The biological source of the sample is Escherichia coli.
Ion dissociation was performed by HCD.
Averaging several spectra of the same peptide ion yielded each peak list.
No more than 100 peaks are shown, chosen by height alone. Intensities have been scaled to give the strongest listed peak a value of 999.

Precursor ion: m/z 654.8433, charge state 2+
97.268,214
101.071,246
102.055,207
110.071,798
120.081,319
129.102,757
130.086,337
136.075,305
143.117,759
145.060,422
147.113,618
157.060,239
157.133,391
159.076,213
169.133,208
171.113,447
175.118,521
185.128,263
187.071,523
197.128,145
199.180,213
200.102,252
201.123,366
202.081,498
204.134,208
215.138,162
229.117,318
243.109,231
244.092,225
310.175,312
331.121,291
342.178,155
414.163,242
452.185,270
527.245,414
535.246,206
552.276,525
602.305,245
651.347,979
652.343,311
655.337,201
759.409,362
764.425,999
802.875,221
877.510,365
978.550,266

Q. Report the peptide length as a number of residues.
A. Peptide length = 12 residues.

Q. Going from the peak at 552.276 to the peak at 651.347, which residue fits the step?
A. Subtraction gives 99.071, which matches the residue mass of valine (V) (99.068).

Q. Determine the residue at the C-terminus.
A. Lysine [K].

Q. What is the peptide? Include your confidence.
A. SGGETLIVNQYK (99%)

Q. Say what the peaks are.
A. 101.071 -> imm. Q, 102.055 -> imm. E, 129.102 -> y1-H2O, 130.086 -> y1-NH3, 136.075 -> imm. Y, 145.060 -> b2, 147.113 -> y1, 159.076 -> internal-GE-CO, 187.071 -> internal-GE, 197.128 -> internal-TL-H2O, 202.081 -> b3, 215.138 -> internal-TL, 243.109 -> internal-NQ, 244.092 -> internal-GGE, 310.175 -> y2, 331.121 -> b4, 342.178 -> internal-VNQ, 414.163 -> b5-H2O, 527.245 -> b6-H2O, 535.246 -> y4-NH3, 552.276 -> y4, 651.347 -> y5, 652.343 -> y5 M+1, 764.425 -> y6, 877.510 -> y7, 978.550 -> y8

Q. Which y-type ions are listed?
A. y1, y2, y4, y5, y6, y7 and y8.